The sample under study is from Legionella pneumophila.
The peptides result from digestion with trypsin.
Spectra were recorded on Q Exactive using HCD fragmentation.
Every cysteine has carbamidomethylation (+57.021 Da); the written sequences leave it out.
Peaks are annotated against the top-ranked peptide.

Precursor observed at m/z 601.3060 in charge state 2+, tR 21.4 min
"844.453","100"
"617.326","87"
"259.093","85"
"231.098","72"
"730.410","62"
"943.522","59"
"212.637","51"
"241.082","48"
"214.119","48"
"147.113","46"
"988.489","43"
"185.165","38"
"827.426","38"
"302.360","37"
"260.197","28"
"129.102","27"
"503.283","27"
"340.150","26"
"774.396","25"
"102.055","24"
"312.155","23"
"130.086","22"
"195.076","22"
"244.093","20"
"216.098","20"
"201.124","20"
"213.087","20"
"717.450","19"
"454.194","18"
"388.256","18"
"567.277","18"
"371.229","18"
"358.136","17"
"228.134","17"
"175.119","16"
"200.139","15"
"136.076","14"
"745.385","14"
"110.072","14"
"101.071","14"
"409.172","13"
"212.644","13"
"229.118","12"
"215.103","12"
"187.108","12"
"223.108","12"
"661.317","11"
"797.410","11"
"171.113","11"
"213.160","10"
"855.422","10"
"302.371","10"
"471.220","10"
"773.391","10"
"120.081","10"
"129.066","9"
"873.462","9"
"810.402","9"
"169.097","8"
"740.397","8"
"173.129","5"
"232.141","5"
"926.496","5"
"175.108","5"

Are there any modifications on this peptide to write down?
No, there is none to report.

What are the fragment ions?
y1 +K	147.113
y2 +L	260.197
y3 +Q	388.256
y4 +D	503.283
y5 +N	617.326
y6 +L	730.410
y7 +N	844.453
y8 +V	943.522
b2 +EE	259.093
y1-H2O	129.102
y1-NH3	130.086
y3-NH3	371.229
y7-NH3	827.426
y8-NH3	926.496
b2-H2O	241.082
b3-H2O	340.150
b4-H2O	454.194
b5-H2O	567.277
a1	102.055
a2	231.098
internal-NL-CO	200.139
internal-EV-CO	201.124
internal-VN	214.119
internal-DQ-CO	216.098
internal-NL	228.134
internal-EV	229.118
internal-DQ	244.093
internal-NDQ	358.136
internal-LNDQ	471.220
immonium Q	101.071

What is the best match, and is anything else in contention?
EEVNLNDQLK (0.99)